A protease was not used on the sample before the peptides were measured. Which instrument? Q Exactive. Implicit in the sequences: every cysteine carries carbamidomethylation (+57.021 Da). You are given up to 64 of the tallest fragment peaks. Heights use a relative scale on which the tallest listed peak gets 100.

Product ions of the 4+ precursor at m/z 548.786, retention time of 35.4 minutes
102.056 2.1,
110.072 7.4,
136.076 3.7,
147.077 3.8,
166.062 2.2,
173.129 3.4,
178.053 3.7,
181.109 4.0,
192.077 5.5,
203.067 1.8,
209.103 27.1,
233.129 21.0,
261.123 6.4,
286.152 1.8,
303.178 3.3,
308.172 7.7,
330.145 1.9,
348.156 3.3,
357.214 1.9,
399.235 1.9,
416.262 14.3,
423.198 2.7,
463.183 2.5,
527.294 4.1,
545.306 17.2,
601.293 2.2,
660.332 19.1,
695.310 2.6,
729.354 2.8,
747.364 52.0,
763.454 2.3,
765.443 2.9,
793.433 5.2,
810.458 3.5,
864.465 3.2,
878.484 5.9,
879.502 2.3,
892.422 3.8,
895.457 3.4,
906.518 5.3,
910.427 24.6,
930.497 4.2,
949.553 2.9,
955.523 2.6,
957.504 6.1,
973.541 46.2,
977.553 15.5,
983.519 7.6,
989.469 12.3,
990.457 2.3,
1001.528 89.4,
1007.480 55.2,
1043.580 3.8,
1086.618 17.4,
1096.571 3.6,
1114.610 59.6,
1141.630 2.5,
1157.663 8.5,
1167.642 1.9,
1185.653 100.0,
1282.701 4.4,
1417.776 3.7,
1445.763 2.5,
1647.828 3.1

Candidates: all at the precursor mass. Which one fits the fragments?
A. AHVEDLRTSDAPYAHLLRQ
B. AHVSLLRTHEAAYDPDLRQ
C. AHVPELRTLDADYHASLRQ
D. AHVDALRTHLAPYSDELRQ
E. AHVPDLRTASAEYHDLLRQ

D, sequence AHVDALRTHLAPYSDELRQ.

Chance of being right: 99%
Peak identities: y1 = 147.077, y2 = 303.178, y3 = 416.262, y4 = 545.306, y5 = 660.332, y6 = 747.364, y7 = 910.427, y8 = 1007.480, b2 = 209.103, b3 = 308.172, b4 = 423.198, b8 = 864.465, b9 = 1001.528, b10 = 1114.610, b11 = 1185.653, b12 = 1282.701, b13 = 1445.763, b15 = 1647.828, y2-NH3 = 286.152, y3-NH3 = 399.235, y4-H2O = 527.294, y6-H2O = 729.354, y7-H2O = 892.422, y8-H2O = 989.469, y8-NH3 = 990.457, b9-H2O = 983.519, b11-H2O = 1167.642, a2 = 181.109, a10 = 1086.618, a11 = 1157.663, a13 = 1417.776, parent++ = 1096.571, int. SD = 203.067, int. PY-CO = 233.129, int. PY = 261.123, int. PYS-H2O = 330.145, int. PYS = 348.156, int. PYSD = 463.183, imm(E) = 102.056, imm(H) = 110.072, imm(Y) = 136.076